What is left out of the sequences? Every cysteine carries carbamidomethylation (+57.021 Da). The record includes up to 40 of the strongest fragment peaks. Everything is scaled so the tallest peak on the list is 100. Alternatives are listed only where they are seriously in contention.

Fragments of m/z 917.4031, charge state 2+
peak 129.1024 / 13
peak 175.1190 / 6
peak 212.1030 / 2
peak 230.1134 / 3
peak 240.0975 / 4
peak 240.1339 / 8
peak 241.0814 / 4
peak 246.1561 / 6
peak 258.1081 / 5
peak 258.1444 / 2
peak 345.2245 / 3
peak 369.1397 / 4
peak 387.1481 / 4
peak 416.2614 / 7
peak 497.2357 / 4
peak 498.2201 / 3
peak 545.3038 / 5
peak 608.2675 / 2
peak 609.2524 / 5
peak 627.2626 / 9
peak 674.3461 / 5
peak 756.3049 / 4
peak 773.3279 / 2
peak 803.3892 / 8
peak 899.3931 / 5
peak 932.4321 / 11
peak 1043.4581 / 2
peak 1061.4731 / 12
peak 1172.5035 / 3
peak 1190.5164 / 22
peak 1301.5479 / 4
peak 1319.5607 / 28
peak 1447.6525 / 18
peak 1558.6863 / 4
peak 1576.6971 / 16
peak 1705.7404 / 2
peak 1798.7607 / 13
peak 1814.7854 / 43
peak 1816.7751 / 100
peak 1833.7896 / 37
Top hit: QEEKEEEEEEEAVAR [almost certain, 99%]
Modifications: none
Backbone bonds with an ion: 14 of 14
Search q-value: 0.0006
From protein: Chromogranin-A (Chga, P26339)
Taxon: Mus musculus
Precursor neutral mass: 1832.792 Da
Stretches of unproven order: none
Peak assignments: [(175.1190, "y1"), (230.1134, "a2"), (240.0975, "b2-H2O"), (240.1339, "internal EK-H2O"), (241.0814, "b2-NH3"), (246.1561, "y2"), (258.1081, "b2"), (258.1444, "internal EK"), (345.2245, "y3"), (369.1397, "b3-H2O"), (387.1481, "b3"), (416.2614, "y4"), (497.2357, "b4-H2O"), (498.2201, "b4-NH3"), (545.3038, "y5"), (627.2626, "b5-NH3"), (674.3461, "y6"), (756.3049, "b6-NH3"), (773.3279, "b6"), (803.3892, "y7"), (932.4321, "y8"), (1043.4581, "y9-H2O"), (1061.4731, "y9"), (1172.5035, "y10-H2O"), (1190.5164, "y10"), (1301.5479, "y11-H2O"), (1319.5607, "y11"), (1447.6525, "y12"), (1558.6863, "y13-H2O"), (1576.6971, "y13"), (1705.7404, "y14"), (1833.7896, "p")]

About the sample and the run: The material is from Mus musculus. Sample conditions: strain: NOD; material: pancreatic islets. Digestion of the proteins employed trypsin. Data were collected on timsTOF. The peak lists were processed by MaxQuant, which moves fragments of known charge to their 1+ m/z.